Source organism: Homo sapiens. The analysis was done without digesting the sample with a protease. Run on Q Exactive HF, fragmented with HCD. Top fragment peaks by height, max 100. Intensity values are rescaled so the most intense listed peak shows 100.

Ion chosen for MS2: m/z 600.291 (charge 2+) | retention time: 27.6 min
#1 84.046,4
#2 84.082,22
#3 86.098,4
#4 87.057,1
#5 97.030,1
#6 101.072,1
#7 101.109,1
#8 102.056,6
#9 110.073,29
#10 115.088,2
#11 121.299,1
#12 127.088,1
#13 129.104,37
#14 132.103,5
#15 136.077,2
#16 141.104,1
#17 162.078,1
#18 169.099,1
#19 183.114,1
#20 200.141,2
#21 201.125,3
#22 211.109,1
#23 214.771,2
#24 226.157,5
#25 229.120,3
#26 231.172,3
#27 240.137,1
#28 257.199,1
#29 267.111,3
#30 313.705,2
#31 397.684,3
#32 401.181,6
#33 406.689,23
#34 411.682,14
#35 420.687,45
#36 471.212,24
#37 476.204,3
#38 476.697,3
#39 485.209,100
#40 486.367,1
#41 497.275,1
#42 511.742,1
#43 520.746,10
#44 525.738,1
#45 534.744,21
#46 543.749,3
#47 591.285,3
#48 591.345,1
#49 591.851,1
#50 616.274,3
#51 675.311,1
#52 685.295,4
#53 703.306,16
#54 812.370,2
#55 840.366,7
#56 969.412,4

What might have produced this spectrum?
REDQSSHEVL 99%

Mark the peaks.
84.046 Imm-E-H2O, 86.098 Imm-L/I, 101.072 Imm-Q, 102.056 Imm-E, 110.073 Imm-H, 132.103 y1, 201.125 internal EV-CO, 211.109 internal EV-H2O, 229.120 internal EV, 231.172 y2, 267.111 internal HE, 401.181 b3, 411.682 b7-H2O++, 420.687 b7++, 476.204 b8-H2O++, 476.697 b8-NH3++, 485.209 b8++, 497.275 y4, 525.738 b9-H2O++, 534.744 b9++, 591.285 precursor-H2O++, 616.274 b5, 675.311 a6, 685.295 b6-H2O, 703.306 b6, 812.370 a7, 840.366 b7, 969.412 b8

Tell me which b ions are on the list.
b3, b5, b6, b7, b8 and b9.

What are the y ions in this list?
y1, y2 and y4.